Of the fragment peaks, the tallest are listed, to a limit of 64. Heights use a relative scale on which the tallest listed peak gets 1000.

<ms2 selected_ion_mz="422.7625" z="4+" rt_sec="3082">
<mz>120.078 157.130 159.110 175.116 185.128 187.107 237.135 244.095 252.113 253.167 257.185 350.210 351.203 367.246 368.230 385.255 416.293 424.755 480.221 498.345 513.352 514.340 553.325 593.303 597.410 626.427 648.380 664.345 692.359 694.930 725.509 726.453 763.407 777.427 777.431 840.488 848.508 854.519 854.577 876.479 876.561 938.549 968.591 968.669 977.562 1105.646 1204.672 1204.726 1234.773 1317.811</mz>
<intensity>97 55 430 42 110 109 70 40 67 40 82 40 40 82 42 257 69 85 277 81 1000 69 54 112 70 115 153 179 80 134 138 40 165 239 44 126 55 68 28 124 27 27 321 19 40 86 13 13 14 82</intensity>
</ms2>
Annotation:
416.293 y3 +LRK
513.352 y4 +P
626.427 y5 +I
725.509 y6 +V
968.591 y8 +NE
1105.646 y9 +H
553.325 y9(2+)
1204.726 y10 +V
1317.811 y11 +I
694.930 y12(2+) +A
187.107 b2 +SV
159.110 a2
185.128 LA internal
237.135 VH internal
244.095 NE internal
367.246 PLR internal
480.221 VHNE internal
Proposed peptide: SVLAIVHNEVIPLRK (confidence 99%)
Chemical formula: C77H134N22O20; Calculated monoisotopic mass: 1687.0145 Da; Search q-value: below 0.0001; Stretches of unproven order: S1-V2, N8-E9, L13-K15

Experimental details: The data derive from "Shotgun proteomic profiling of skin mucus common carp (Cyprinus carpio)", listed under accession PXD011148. The sample derives from Cyprinus carpio. Conditions of this sample: material: skin mucus; treatment: Ichthyophthirius multifiliis exposure by cohabitation; time: 1 day post-exposure; group: exposed 1 day. Proteolysis: trypsin. The instrument in this experiment was TripleTOF 5600.